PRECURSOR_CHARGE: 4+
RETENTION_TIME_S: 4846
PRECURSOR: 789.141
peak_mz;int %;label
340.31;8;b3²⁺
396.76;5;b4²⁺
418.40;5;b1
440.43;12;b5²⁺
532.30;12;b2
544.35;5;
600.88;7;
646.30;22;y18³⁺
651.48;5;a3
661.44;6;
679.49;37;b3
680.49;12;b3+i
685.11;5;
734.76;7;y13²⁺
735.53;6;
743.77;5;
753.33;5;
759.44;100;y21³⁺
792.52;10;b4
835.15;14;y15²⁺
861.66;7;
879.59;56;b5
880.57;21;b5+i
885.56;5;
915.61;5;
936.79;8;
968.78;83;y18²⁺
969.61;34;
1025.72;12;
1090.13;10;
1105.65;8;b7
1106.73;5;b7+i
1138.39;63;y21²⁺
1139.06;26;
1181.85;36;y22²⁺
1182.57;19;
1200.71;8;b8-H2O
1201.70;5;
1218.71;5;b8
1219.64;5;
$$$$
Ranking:
1) [+304.2054]-LNFLSPELPAVAEFSTNETM[+15.9949]GHSADR, 90%
Mods: an iTRAQ 8-plex tag on the N-terminus and oxidation on M20; Calculated mass: 3152.5391 Da; Bond coverage: 9 of 25; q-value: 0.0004; Precursor neutral mass: 3152.535 Da; Order not shown by the fragments: P6-E7, P9-V11, A12-E13, F14-R26

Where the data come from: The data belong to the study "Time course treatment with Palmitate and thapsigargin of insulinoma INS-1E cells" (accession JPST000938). The analysed material came from Rattus rattus. Sample conditions: material: INS-1E insulinoma cells; strain: INS-1E. Digestion enzyme: trypsin. How were the spectra acquired? On LTQ Orbitrap Velos, using CID. Low-resolution MS/MS; allow 0.5 m/z on fragment masses.